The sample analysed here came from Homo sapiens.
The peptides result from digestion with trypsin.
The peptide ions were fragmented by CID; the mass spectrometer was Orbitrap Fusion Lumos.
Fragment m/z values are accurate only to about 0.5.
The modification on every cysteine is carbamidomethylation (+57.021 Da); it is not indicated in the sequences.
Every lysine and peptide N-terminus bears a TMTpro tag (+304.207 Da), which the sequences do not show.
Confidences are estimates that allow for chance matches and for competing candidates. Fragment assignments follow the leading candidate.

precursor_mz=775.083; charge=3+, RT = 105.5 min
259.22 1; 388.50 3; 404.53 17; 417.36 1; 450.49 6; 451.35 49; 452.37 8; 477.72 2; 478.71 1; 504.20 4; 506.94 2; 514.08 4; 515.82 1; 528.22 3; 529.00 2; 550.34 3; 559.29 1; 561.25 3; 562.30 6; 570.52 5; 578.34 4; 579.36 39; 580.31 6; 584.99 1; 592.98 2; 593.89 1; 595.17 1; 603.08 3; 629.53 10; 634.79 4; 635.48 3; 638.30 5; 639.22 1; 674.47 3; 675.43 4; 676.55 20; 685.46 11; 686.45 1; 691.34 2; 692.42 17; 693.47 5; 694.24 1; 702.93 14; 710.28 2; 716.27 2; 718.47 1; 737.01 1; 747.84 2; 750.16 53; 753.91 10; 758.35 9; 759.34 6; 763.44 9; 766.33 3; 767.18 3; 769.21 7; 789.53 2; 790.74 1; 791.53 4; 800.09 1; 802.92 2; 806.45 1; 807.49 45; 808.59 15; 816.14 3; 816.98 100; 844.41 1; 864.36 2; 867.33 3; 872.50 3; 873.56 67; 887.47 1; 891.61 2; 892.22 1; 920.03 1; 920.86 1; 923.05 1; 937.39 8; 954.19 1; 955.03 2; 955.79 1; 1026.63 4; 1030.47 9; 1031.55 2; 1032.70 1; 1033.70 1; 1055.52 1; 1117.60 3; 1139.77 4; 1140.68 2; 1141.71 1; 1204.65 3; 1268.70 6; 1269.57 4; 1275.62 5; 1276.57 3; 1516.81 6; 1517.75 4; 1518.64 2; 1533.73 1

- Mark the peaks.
  451.35 = y1 +K, 550.34 = y2 +V, 807.49 = y4 +PC, 404.53 = y4(2+), 1026.63 = b6, 1139.77 = b7 +I, 570.52 = b7(2+), 1268.70 = b8 +E, 634.79 = b8(2+), 1516.81 = b10 +TM[Oxidation], 692.42 = y3-H2O, 789.53 = y4-H2O, 750.16 = b10-H2O(2+), 769.21 = precursor-H2O(3+), 452.37 = y1 iso1, 808.59 = y4 iso1, 1140.68 = b7 iso1, 1269.57 = b8 iso1, 1517.75 = b10 iso1

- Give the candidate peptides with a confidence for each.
  EFLFNAIETM[Oxidation]PCVK (0.98)

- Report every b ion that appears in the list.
  b6, b7, b8 and b10.

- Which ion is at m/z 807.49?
  m/z 807.49 is labelled y4, which refers to the last 4 residues (PCVK), charge 1+.

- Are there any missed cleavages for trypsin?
  No.